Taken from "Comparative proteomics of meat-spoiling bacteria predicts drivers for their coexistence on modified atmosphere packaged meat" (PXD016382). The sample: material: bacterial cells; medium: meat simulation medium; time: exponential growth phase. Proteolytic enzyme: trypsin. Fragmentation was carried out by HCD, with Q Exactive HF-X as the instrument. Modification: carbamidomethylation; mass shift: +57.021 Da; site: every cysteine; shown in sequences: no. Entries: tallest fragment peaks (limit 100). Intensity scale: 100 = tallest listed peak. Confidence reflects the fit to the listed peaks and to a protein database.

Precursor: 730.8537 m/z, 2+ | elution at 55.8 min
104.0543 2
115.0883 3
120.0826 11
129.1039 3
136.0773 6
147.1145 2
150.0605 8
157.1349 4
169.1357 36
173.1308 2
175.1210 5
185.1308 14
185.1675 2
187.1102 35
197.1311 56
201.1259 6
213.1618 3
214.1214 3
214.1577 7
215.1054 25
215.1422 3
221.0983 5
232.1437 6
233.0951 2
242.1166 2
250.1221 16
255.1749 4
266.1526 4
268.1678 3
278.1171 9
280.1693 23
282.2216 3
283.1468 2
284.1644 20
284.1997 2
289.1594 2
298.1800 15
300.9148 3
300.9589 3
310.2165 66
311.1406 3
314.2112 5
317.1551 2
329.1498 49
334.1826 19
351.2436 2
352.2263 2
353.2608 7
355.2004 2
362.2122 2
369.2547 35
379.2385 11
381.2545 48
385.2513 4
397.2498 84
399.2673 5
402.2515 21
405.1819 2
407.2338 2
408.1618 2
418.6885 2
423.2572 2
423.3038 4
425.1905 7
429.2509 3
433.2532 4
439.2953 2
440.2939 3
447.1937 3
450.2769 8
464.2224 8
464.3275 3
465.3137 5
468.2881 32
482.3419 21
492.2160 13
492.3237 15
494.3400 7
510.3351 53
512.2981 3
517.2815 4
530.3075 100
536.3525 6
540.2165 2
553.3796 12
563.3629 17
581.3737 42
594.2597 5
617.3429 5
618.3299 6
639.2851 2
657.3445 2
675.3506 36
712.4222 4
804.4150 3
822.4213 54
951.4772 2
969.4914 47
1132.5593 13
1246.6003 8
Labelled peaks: 120.0826 [Imm-F], 136.0773 [Imm-Y], 175.1210 [y1+], 187.1102 [a2+], 215.1054 [b2+], 232.1437 [y2+], 311.1406 [b3-H2O+], 329.1498 [b3+], 402.2515 [y4+], 425.1905 [internal-NYF], 464.2224 [a4+], 492.2160 [b4+], 517.2815 [y5+], 618.3299 [y6+], 639.2851 [b5+], 657.3445 [y7-H2O+], 675.3506 [y7+], 804.4150 [y8-H2O+], 822.4213 [y8+], 951.4772 [y9-H2O+], 969.4914 [y9+], 1132.5593 [y10+], 1246.6003 [y11+]
Plausible peptides:
#1 DVNYFFGTDGLGR, 0.99
PTMs: none
Theoretical neutral mass: 1459.6732 Da
Precursor error: +13.4 ppm
Intensity explained: 28%
Cleavages seen: 10 of 12
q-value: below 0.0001
Observed mass: 1459.693 Da